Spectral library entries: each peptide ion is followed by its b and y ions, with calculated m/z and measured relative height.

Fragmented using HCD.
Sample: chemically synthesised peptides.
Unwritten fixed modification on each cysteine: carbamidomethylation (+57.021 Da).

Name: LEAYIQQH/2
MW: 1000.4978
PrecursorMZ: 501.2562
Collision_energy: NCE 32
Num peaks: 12
156.077 29 y1
243.134 100 b2
263.143 2 y4²⁺
284.135 24 y2
314.171 27 b3
344.674 4 y5²⁺
412.194 25 y3
477.234 5 b4
525.278 39 y4
688.341 30 y5
759.378 74 y6
888.421 19 y7

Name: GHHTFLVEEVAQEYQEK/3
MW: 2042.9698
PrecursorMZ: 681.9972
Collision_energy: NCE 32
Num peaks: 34
147.113 13 y1
195.088 6 b2
276.155 20 y2
290.635 3 b5²⁺
332.147 9 b3
347.177 25 b6²⁺
396.711 33 b7²⁺
404.214 17 y3
412.693 4 y6²⁺
433.194 13 b4
448.211 5 y7²⁺
461.233 47 b8²⁺
497.746 1 y8²⁺
525.754 68 b9²⁺
567.277 53 y4
575.288 22 b10²⁺
580.263 23 b5
610.807 6 b11²⁺
674.836 3 b12²⁺
676.322 7 y11²⁺
693.347 56 b6
696.320 51 y5
739.357 3 b13²⁺
792.415 41 b7
824.378 47 y6
895.416 100 y7
921.458 31 b8
994.484 24 y8
1050.500 46 b9
1123.527 14 y9
1149.569 7 b10
1220.606 4 b11
1252.569 10 y10
1351.638 1 y11

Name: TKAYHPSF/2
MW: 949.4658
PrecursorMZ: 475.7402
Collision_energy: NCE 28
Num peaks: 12
166.086 4 y1
230.150 27 b2
253.118 11 y2
301.187 4 b3
350.171 70 y3
393.201 13 b7²⁺
425.216 24 y7²⁺
487.230 13 y4
601.309 47 b5
650.293 9 y5
721.330 100 y6
849.425 5 y7

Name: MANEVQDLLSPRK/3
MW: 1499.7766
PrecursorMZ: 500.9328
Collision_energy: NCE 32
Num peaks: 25
147.113 26 y1
203.085 40 b2
300.695 2 y5²⁺
303.214 3 y2
317.128 11 b3
357.237 6 y6²⁺
400.267 41 y3
414.751 5 y7²⁺
446.170 17 b4
478.780 16 y8²⁺
487.299 100 y4
528.314 30 y9²⁺
545.239 11 b5
592.835 16 y10²⁺
600.383 82 y5
649.857 52 y11²⁺
673.297 3 b6
677.843 4 b12²⁺
685.375 43 y12²⁺
713.467 37 y6
788.324 11 b7
828.494 65 y7
956.552 65 y8
1055.621 23 y9
1184.663 4 y10